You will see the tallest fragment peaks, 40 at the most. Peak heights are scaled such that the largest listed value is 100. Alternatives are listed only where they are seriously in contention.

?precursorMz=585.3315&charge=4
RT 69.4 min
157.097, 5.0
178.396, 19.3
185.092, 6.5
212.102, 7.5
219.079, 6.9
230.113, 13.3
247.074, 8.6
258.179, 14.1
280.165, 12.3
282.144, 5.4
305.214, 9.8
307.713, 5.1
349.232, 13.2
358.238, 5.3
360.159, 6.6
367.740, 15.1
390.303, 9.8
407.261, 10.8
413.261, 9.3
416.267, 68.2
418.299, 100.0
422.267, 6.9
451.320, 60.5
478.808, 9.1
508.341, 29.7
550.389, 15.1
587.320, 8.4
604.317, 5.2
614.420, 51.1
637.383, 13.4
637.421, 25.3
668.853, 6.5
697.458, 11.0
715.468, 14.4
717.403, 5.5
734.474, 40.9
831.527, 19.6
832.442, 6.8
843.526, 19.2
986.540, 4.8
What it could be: {"[+304.2071]-IPVTQLMDMSSPPSVK[+304.2071]": "99%"}
Modified residues: a TMTpro tag on the N-terminus and a TMTpro tag on K16
Formula: C91[13C]14H178N20[15N]4O30S2
Theoretical neutral mass: 2337.2933 Da
Error: +1.5 ppm
Intensity explained: 75%
Cleavages seen: 9 of 15
Organism: Saccharomyces cerevisiae
Neutral mass: 2337.297 Da
Order not fixed by the main ion series: P2-V3, L6-S11
Peak identities: y(1) 451.320, y(2) 550.389, y(3) 637.421, y(4) 734.474, y(4)^2+ 367.740, y(5) 831.527, y(5)^2+ 416.267, b(1) 418.299, b(3) 614.420, b(4) 715.468, b(5) 843.526, y(5)-18^2+ 407.261, b(4)-18 697.458, a(1) 390.303, int. SP-28 157.097, int. SP 185.092, int. TQ-18 212.102, int. MS 219.079, int. TQ 230.113, int. MD 247.074, int. SPP 282.144, int. LMD 360.159, intact tag 305.214

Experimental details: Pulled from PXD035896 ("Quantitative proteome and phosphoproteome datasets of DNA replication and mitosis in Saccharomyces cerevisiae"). Sample from Saccharomyces cerevisiae. Conditions of this sample: strain: W303; material: cells; genotype: wild type; medium: YEPD (yeast extract, peptone, glucose); method: TMT isobaric labelling. Proteins were proteolysed with trypsin. The method of fragmentation was HCD.